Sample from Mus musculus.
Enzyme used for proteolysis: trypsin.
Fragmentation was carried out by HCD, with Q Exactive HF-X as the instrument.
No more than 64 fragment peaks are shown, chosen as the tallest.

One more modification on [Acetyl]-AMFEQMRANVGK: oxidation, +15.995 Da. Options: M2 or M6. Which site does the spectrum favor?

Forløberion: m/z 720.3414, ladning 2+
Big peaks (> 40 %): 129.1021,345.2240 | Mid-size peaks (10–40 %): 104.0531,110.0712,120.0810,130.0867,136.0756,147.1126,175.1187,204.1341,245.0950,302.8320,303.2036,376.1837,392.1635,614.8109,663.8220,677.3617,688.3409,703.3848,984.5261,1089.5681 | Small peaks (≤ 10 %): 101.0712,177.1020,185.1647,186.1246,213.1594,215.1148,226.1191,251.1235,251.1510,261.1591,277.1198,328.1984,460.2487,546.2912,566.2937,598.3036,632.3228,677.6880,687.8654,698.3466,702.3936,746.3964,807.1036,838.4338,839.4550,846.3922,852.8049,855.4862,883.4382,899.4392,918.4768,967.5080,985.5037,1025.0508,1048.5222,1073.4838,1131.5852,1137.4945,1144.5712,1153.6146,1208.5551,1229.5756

Checked against b2 at 245.0950, b3 at 392.1635 and y9 at 1048.5222: M6 fits, no fit for M2. The modification is located at M6, i.e. [Acetyl]-AMFEQM[Oxidation]RANVGK.

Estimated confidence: almost certain
Identified fragments:
- 129.10: y1-H2O
- 688.34: prec-CH4SO++
- 120.08: imm. F
- 204.13: y2
- 104.05: imm. M
- 245.10: b2
- 147.11: y1
- 130.09: y1-NH3
- 392.16: b3
- 984.53: y9-CH4SO
- 303.20: y3
- 663.82: y11++
- 1137.49: b9
- 1048.52: y9
- 460.25: y8++
- 186.12: y2-H2O
- 855.49: y8-CH4SO
- 1073.48: b9-CH4SO
- 101.07: imm. Q
- 598.30: y10++
- 1229.58: b11-CH4SO